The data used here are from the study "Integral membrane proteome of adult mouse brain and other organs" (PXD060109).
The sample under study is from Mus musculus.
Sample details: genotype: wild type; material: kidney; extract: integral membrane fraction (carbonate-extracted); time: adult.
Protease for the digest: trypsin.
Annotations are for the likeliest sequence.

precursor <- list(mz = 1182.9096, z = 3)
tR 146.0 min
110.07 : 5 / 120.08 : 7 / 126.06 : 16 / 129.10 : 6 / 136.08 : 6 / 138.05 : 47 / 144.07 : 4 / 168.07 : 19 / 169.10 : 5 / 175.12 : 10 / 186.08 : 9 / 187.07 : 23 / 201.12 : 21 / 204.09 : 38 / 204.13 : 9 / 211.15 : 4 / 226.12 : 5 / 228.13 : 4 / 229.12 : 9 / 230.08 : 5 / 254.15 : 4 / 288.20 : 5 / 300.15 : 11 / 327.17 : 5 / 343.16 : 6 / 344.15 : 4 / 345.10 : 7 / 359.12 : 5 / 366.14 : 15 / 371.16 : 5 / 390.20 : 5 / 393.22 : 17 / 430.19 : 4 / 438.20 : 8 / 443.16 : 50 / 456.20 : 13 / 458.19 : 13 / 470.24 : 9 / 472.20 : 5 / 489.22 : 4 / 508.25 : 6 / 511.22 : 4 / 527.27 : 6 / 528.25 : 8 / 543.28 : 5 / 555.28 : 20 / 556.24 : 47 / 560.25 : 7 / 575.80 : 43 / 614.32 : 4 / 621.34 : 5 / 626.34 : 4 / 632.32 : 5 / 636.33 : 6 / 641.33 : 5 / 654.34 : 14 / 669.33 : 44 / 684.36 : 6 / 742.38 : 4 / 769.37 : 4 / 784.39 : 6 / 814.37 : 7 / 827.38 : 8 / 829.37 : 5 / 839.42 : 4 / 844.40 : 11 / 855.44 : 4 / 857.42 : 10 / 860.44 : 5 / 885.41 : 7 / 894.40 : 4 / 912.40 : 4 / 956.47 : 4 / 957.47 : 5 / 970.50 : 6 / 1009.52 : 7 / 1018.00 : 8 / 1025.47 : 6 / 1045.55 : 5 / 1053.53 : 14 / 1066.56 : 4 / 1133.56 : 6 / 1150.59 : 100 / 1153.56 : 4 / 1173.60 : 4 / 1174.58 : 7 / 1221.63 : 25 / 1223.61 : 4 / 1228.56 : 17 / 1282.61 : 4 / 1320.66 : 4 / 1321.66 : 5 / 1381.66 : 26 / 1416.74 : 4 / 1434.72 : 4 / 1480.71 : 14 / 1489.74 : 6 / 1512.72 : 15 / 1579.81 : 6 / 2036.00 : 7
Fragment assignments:
1150.59: y_10
443.16: b_4
556.24: b_5
669.33: b_6
575.80: y_10²⁺
1381.66: y_12
1221.63: y_11
187.07: int GE
201.12: int EV-CO
555.28: int PAGTEV
393.22: y_3
1228.56: b_11
1512.72: b_14
1480.71: y_13
1053.53: y_9
300.15: int LGE
175.12: y_1
229.12: int EV
470.24: y_8-NH3²⁺
528.25: a_5
1018.00: y_19²⁺
120.08: imm F
784.39: y_6
136.08: imm Y
1025.47: b_9-H2O
1133.56: y_10-NH3
1579.81: y_14
508.25: y_4
527.27: y_9²⁺
226.12: int PAG
641.33: a_6
327.17: int PAGT
829.37: b_7
169.10: int PA
621.34: y_5
228.13: int LN
855.44: y_7
912.40: b_8-H2O
956.47: y_8
Top hit: C(+39.99)LGELIC(+57.02)TLNAANVPAGTEVVC(+57.02)APPTAYIDFAR
Confidence: 70%